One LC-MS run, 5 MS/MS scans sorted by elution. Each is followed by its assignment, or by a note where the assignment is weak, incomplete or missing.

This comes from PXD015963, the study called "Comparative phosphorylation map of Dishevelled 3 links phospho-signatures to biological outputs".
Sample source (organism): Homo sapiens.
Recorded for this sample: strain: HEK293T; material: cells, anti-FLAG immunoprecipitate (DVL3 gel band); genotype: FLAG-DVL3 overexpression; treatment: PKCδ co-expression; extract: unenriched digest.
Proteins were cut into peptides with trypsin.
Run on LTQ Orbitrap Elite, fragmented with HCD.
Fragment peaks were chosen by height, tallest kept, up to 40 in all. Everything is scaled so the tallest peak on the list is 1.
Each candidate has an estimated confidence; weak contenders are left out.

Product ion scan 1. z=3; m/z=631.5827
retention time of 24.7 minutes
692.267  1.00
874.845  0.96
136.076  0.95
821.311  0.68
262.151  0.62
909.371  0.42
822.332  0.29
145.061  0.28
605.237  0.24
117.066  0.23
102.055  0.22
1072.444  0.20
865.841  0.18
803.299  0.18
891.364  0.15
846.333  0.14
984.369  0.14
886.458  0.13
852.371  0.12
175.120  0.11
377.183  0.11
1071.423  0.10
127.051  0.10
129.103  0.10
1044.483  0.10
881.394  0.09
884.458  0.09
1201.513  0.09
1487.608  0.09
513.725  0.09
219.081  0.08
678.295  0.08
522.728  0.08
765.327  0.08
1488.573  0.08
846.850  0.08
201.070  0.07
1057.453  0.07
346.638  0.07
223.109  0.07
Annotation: y1 = 175.120, y2 = 262.151, y3 = 377.183, y4 = 605.237, y5 = 692.267, y5²⁺ = 346.638, y6 = 821.311, y7 = 984.369, y13²⁺ = 846.333, y14²⁺ = 874.845, b2 = 145.061, b8 = 822.332, b9 = 909.371, b10 = 1072.444, y6-H2O = 803.299, y11-H2O = 1487.608, y11-NH3 = 1488.573, y14-H2O²⁺ = 865.841, b2-H2O = 127.051, b9-H2O = 891.364, a2 = 117.066, immonium E = 102.055, immonium Y = 136.076
Peptide call: GSGGERYDSYESC[+125.0477]DSR (fairly confident, 90%)
Organism: Homo sapiens
Observed mass: 1891.726 Da

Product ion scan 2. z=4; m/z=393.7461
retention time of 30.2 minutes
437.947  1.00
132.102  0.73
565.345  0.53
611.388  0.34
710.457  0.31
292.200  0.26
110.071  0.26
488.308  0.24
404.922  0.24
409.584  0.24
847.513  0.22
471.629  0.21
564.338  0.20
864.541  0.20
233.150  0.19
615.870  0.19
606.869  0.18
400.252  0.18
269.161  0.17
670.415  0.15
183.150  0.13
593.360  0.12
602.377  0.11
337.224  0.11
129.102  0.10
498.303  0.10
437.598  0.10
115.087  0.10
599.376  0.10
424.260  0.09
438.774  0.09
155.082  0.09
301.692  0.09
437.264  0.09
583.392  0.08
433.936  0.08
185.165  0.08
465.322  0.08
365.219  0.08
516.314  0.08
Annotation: y1 = 132.102, y2 = 233.150, b4 = 498.303, b5 = 611.388, b6 = 710.457, b7 = 847.513, b7²⁺ = 424.260, b8²⁺ = 488.308, b10²⁺ = 565.345, b11³⁺ = 409.584, b12²⁺ = 670.415, a2 = 185.165, a5 = 583.392, internal-PG = 155.082, internal-PGPI = 365.219, immonium H = 110.071
Peptide call: VLREIVHKPGPITL (confident, 99%)
Calculated mass: 1570.9559 Da
Organism: Homo sapiens
Observed mass: 1570.955 Da

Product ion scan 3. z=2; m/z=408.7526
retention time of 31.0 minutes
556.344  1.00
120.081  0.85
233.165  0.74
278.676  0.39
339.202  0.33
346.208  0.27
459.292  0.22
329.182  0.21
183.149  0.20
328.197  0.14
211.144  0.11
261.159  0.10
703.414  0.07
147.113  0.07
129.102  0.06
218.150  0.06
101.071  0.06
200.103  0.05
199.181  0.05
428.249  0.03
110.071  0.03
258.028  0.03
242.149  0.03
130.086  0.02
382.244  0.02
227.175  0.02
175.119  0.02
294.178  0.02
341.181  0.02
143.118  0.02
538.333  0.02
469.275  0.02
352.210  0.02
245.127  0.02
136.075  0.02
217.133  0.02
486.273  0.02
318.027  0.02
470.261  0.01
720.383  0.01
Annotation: y1 = 147.113, y2 = 218.150, y3 = 346.208, y4 = 459.292, y5 = 556.344, y5²⁺ = 278.676, y6 = 703.414, y6²⁺ = 352.210, b2 = 261.159, y1-H2O = 129.102, y1-NH3 = 130.086, y3-H2O = 328.197, y3-NH3 = 329.182, a2 = 233.165, internal-PI-CO = 183.149, internal-QA = 200.103, internal-PI = 211.144, internal-FP-CO = 217.133, internal-IQ = 242.149, internal-FP = 245.127, internal-PIQ = 339.202, internal-FPIQ = 486.273, immonium Q = 101.071, immonium F = 120.081
Peptide call: LFPIQAK (confident, 99%)
Calculated mass: 815.4905 Da
Organism: Homo sapiens
Observed mass: 815.491 Da

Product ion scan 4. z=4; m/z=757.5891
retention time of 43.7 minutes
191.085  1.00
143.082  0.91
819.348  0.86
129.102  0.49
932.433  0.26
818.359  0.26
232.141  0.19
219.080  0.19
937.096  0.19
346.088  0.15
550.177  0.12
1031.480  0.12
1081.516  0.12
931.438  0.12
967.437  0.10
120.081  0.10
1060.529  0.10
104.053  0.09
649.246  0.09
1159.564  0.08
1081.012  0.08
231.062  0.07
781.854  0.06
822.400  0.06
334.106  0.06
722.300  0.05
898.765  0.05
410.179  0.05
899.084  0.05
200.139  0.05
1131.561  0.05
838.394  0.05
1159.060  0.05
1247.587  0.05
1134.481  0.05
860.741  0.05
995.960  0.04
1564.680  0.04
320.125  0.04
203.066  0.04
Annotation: y2 = 232.141, y5 = 722.300, y6 = 819.348, y6²⁺ = 410.179, y7 = 932.433, y8 = 1060.529, y9 = 1131.561, y13²⁺ = 781.854, y14²⁺ = 838.394, y16²⁺ = 967.437, y17²⁺ = 1031.480, y18²⁺ = 1081.012, y20²⁺ = 1159.060, y23³⁺ = 898.765, y24³⁺ = 937.096, b2 = 219.080, b3 = 334.106, a2 = 191.085, internal-AK = 200.139, internal-SD = 203.066, internal-DD = 231.062, internal-DFG = 320.125, internal-DDD = 346.088, immonium M = 104.053, immonium F = 120.081, y18²⁺ M+1 = 1081.516, y20²⁺ M+1 = 1159.564
Peptide call: SMDDDFGVVKEEISDDNAKLPC[+125.0477]FN[+0.9840]GR (fairly confident, 90%)
Organism: Homo sapiens
Observed mass: 3026.327 Da

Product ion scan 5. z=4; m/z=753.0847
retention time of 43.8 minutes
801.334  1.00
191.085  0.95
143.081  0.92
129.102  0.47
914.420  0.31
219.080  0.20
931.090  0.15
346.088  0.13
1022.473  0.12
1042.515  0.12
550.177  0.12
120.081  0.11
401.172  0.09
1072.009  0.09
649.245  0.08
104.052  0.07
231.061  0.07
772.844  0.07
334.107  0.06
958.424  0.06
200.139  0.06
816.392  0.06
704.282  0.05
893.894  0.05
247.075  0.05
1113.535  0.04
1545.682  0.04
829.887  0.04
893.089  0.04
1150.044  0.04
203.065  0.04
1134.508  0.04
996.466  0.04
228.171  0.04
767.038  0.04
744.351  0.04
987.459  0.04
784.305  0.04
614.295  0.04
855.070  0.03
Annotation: y5 = 704.282, y6 = 801.334, y6²⁺ = 401.172, y7 = 914.420, y8 = 1042.515, y10²⁺ = 614.295, y13²⁺ = 772.844, y16²⁺ = 958.424, y17²⁺ = 1022.473, y18²⁺ = 1072.009, y20²⁺ = 1150.044, y20³⁺ = 767.038, y24³⁺ = 931.090, b2 = 219.080, b3 = 334.107, y6-NH3 = 784.305, a2 = 191.085, internal-AK = 200.139, internal-SD = 203.065, internal-VK = 228.171, internal-DD = 231.061, internal-MD = 247.075, internal-DDD = 346.088, immonium M = 104.052, immonium F = 120.081
Peptide call: SMDDDFGVVKEEISDDNAKLPC[+125.0477]FN[-17.0265]GR (doubtful, 35%)
Observed mass: 3008.310 Da